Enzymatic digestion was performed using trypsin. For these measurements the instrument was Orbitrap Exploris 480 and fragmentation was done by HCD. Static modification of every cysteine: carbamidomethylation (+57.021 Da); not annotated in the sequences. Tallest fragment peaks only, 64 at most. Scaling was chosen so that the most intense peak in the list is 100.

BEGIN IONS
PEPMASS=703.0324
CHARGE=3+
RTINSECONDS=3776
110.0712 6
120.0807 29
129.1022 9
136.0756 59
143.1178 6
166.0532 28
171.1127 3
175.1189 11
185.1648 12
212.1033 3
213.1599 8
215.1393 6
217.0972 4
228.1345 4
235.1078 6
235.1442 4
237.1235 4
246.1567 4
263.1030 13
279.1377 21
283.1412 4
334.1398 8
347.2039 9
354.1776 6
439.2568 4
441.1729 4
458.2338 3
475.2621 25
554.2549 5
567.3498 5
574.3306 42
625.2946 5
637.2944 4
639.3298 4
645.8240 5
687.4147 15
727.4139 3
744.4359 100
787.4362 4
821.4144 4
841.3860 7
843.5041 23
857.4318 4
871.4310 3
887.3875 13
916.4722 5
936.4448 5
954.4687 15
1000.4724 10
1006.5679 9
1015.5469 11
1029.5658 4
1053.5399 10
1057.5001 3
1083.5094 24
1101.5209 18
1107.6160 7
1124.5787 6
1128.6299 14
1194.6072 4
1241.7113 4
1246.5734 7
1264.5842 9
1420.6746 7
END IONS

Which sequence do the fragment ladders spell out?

The precursor m/z of 703.0324 at charge 3+ translates to a neutral mass of 2106.075 Da.

We read the y series from the C-terminus, starting from water plus a proton (19.018):
y1 175.1189: +156.1011 = R
y2 246.1567: +71.0378 = A
y3 347.2039: +101.0472 = T
y4 475.2621: +128.0582 = Q
y5 574.3306: +99.0685 = V
y6 687.4147: +113.0841 = L/I
y7 744.4359: +57.0212 = G
y8 843.5041: +99.0682 = V
y9 1006.5679: +163.0638 = Y
y10 1107.6160: +101.0481 = T
MH+ minus the last y ion: 999.47 = a gap of unknown composition

Reading the b ions from the N-terminus, with a proton (1.007) as the start:
b2 263.1030: +262.0957 = possibly D + F, or M + M (order not shown)
b3 334.1398: +71.0368 = A
b 887.3875: +553.2477 = a gap of unknown composition
b 1000.4724: +113.0849 = L/I
b 1101.5209: +101.0485 = T
b 1264.5842: +163.0633 = Y
b 1420.6746: +156.0904 = possibly R, or G + V (order not shown)

That gives (262.0957 Da)A(553.2477 Da)LTYVGLVQTAR; these steps do not settle the rest. Mass does not tell L from I, so L stands for either.

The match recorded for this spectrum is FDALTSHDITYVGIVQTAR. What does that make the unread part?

262.0957 Da is FD, whose residues add up to 262.095.
553.2477 Da is LTSHD, whose residues add up to 553.250.
Total: 2106.075 Da calculated, 2106.075 Da from the precursor.

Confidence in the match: high, 99%
Explained peaks:
- y1 +R, 175.12
- y2 +A, 246.16
- y3 +T, 347.20
- y4 +Q, 475.26
- y5 +V, 574.33
- y6 +I, 687.41
- y7 +G, 744.44
- y8 +V, 843.50
- y9 +Y, 1006.57
- y10 +T, 1107.62
- b2 +FD, 263.10
- b3 +A, 334.14
- b8, 887.39
- b9 +I, 1000.47
- b10 +T, 1101.52
- b11 +Y, 1264.58
- b13 +VG, 1420.67
- y4-17, 458.23
- y7-17, 727.41
- b10-18, 1083.51
- b11-18, 1246.57
- a2, 235.11
- int(GI-28), 143.12
- int(GI), 171.11
- int(IV-28), 185.16
- int(IV), 213.16
- int(LT), 215.14
- int(VQ), 228.13
- int(TSHD), 441.17
- imm. H, 110.07
- imm. F, 120.08
- imm. Y, 136.08